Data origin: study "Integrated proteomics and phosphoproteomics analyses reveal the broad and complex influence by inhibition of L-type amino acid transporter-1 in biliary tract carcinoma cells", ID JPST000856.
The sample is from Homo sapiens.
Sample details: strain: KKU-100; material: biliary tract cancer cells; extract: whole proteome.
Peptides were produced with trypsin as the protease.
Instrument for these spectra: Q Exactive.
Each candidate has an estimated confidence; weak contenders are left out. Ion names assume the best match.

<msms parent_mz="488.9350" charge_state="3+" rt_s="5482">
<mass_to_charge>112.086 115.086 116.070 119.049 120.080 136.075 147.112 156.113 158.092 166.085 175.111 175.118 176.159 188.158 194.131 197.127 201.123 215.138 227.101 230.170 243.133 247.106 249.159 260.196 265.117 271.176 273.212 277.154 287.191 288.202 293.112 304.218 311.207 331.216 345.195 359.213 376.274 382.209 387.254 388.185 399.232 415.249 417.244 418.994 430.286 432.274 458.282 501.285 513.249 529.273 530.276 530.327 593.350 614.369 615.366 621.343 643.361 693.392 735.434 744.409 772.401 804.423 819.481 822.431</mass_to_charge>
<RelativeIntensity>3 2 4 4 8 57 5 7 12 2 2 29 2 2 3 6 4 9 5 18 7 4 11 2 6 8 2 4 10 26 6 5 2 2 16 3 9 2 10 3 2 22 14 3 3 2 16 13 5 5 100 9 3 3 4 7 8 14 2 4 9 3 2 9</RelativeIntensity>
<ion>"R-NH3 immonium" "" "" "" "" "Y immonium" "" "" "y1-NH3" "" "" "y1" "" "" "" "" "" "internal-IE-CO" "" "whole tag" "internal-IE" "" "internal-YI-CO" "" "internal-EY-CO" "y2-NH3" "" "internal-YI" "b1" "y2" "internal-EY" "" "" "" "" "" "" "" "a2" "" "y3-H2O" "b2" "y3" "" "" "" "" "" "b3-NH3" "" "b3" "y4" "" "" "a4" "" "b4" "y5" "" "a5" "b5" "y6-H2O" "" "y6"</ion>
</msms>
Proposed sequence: [TMT6plex]-GQDIEYIEIR (firm)
Mass error: +0.6 ppm; Cleavages seen: 9 of 9; From protein: DNA repair protein RAD50 (RAD50, Q92878); Location: 1157-1166; Organism: Homo sapiens